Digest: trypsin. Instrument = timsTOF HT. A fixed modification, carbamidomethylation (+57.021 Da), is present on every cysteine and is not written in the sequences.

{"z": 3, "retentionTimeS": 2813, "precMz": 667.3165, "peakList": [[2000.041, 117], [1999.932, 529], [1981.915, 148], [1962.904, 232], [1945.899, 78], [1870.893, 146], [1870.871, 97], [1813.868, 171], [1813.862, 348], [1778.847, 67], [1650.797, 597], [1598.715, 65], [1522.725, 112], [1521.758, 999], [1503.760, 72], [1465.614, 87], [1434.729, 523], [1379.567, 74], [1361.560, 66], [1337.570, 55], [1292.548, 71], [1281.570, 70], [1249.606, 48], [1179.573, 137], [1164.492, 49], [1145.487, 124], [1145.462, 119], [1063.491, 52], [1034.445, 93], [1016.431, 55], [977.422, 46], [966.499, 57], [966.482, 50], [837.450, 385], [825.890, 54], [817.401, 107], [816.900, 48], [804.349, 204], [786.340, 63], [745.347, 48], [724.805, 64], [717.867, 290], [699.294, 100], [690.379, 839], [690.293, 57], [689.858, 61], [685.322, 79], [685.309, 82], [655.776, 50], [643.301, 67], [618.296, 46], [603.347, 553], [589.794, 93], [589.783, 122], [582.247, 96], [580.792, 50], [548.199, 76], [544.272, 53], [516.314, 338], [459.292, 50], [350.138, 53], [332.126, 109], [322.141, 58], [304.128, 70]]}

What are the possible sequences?
EGYESGKAPDEFSSGGAALK
Confidence: near certain

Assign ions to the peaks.
322.141 a3 | 332.126 b3-H2O | 350.138 b3 | 459.292 y5 | 516.314 y6 | 548.199 b5-H2O | 582.247 b11^2+ | 589.783 y12^2+ | 603.347 y7 | 655.776 b12^2+ | 690.293 b13-H2O^2+ | 690.379 y8 | 699.294 b13^2+ | 717.867 y15^2+ | 804.349 b8-H2O | 816.900 y17-H2O^2+ | 817.401 y17-NH3^2+ | 837.450 y9 | 966.482 y10 | 1016.431 b10-H2O | 1034.445 b10 | 1145.487 b11-H2O | 1249.606 y13 | 1292.548 b12-H2O | 1379.567 b13-H2O | 1434.729 y15 | 1503.760 y16-H2O | 1521.758 y16 | 1650.797 y17 | 1813.862 y18 | 1870.871 y19 | 1999.932 prec

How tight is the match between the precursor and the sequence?
The calculated m/z comes out at 667.3130, for an error of +5.3 ppm.

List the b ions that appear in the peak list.
b3, b10, b11, b12 and b13.

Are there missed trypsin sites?
Yes, 1: after K7.

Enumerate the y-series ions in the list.
y5, y6, y7, y8, y9, y10, y12, y13, y15, y16, y17, y18 and y19.